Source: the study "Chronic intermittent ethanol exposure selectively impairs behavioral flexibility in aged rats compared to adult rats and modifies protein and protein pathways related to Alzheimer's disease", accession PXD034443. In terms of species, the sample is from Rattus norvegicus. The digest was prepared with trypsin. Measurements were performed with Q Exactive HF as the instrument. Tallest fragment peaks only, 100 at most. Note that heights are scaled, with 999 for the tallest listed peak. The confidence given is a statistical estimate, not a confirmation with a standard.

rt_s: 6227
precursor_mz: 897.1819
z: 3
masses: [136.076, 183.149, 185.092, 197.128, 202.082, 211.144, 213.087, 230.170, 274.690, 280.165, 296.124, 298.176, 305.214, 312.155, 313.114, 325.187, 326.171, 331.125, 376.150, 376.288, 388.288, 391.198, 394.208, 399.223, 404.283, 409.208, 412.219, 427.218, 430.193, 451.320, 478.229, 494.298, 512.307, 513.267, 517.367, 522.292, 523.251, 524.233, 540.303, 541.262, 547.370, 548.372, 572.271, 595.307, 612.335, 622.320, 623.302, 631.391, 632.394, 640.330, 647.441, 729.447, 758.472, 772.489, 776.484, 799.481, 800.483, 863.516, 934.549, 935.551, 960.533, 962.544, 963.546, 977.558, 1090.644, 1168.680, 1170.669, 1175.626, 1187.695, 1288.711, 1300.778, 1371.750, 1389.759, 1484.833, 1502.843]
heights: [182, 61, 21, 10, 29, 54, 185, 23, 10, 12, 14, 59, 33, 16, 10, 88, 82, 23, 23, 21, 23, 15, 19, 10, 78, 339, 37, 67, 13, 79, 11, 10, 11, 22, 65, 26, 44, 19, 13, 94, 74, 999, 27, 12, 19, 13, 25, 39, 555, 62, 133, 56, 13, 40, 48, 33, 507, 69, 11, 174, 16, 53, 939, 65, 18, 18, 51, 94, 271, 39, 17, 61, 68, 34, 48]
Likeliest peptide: (tmtpro)-VLDPAYPDITLPLNSEVPK(tmtpro) - confident
Theoretical neutral mass: 2688.5235 Da; Error: +0.1 ppm; Bonds covered: 17 of 18; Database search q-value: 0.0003; From protein: Ubiquitin conjugation factor E4 (Ube4b, A0A8I6GAW9); Protein positions: 943-961; Taxon: Rattus norvegicus
Explained peaks:
m/z 136.076: immonium Y
m/z 183.149: int(LP-CO)
m/z 185.092: int(DP-CO)
m/z 197.128: int(VP)
m/z 202.082: int(NS)
m/z 211.144: int(LP)
m/z 213.087: int(DP)
m/z 274.690: y2²⁺
m/z 305.214: tag ion
m/z 313.114: int(NSE-H2O)
m/z 325.187: int(PLN)
m/z 326.171: int(LDP)
m/z 331.125: int(NSE)
m/z 376.150: int(YPD)
m/z 376.288: a1
m/z 404.283: b1
m/z 412.219: int(PLNS)
m/z 427.218: int(PDIT)
m/z 430.193: int(NSEV)
m/z 451.320: y1
m/z 517.367: b2
m/z 540.303: int(PDITL)
m/z 541.262: int(PLNSE)
m/z 548.372: y2
m/z 632.394: b3
m/z 640.330: int(PLNSEV)
m/z 647.441: y3
m/z 729.447: b4
m/z 758.472: y4-H2O
m/z 772.489: a5
m/z 776.484: y4
m/z 800.483: b5
m/z 863.516: y5
m/z 935.551: a6
m/z 960.533: y6-NH3
m/z 963.546: b6
m/z 977.558: y6
m/z 1090.644: y7
m/z 1170.669: y8-NH3
m/z 1175.626: b8
m/z 1187.695: y8
m/z 1288.711: b9
m/z 1300.778: y9
m/z 1371.750: b10-H2O
m/z 1389.759: b10
m/z 1484.833: b11-H2O
m/z 1502.843: b11